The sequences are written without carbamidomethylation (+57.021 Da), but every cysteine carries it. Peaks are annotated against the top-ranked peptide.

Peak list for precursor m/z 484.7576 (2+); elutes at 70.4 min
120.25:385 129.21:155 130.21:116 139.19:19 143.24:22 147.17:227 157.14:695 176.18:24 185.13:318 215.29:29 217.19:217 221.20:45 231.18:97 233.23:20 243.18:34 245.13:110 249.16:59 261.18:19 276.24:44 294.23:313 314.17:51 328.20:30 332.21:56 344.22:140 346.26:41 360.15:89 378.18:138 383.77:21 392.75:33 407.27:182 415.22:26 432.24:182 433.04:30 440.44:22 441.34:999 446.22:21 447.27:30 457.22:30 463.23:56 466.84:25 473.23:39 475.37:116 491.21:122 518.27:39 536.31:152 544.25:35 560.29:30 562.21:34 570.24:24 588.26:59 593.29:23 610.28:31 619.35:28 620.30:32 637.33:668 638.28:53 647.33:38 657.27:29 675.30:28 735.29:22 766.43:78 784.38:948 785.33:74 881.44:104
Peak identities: 147.17 y1 +K, 294.23 y2 +F, 407.27 y3 +L, 536.31 y4 +E, 637.33 y5 +T, 784.38 y6 +F, 392.75 y6++, 881.44 y7 +P, 441.34 y7++, 185.13 b2 +SP, 332.21 b3 +F, 562.21 b5 +TE, 675.30 b6 +L, 276.24 y2-H2O, 518.27 y4-H2O, 619.35 y5-H2O, 620.30 y5-NH3, 766.43 y6-H2O, 432.24 y7-H2O++, 314.17 b3-H2O, 415.22 b4-H2O, 544.25 b5-H2O, 657.27 b6-H2O, 157.14 a2, 647.33 a6, 120.25 imm F, 638.28 y5 M+1, 785.33 y6 M+1
Potential peptides:
  SPFTELFK, probability 99%
Formula: C47H69N9O13
Precursor mass error: -0.9 ppm
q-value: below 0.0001
Species: Salmonella phage
Observed mass: 967.501 Da

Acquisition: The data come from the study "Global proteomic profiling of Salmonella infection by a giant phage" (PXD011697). Taxonomy: Salmonella phage SPN3US. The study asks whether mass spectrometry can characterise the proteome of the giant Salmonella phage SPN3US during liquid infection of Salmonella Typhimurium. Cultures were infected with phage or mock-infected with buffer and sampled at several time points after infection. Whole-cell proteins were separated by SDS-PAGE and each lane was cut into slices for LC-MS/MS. Sample details: material: cells; medium: M9CA medium with glucose. The proteins had been digested by trypsin. Instrument | Orbitrap Fusion Lumos. Fragment masses are of low resolution, good to about 0.5 m/z.